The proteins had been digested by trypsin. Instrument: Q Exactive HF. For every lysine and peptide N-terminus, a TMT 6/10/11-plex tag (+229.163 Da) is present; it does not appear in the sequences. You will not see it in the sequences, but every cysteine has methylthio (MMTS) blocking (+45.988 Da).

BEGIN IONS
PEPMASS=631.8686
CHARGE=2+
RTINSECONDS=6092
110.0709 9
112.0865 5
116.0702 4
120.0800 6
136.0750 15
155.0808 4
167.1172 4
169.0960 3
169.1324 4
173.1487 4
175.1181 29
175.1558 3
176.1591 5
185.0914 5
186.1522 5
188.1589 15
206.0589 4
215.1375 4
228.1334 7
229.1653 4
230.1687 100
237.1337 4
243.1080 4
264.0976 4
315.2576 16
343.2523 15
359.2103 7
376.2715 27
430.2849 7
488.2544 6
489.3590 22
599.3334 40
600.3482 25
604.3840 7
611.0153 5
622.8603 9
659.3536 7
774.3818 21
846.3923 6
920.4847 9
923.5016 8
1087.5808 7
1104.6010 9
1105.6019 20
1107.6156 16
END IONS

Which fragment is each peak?
230.1687 cleaved tag | 315.2576 a1 | 343.2523 b1 | 376.2715 y1 | 430.2849 b2 | 489.3590 y2 | 604.3840 y3 | 622.8603 parent-H2O^2 | 659.3536 b4 | 774.3818 b5 | 920.4847 y6

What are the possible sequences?
LSNDDIK, 0.98

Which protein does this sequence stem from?
72 kDa type IV collagenase (Mmp2, P33436, Rattus norvegicus), residues 433 to 439.

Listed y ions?
y1, y2, y3 and y6.

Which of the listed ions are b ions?
b1, b2, b4 and b5.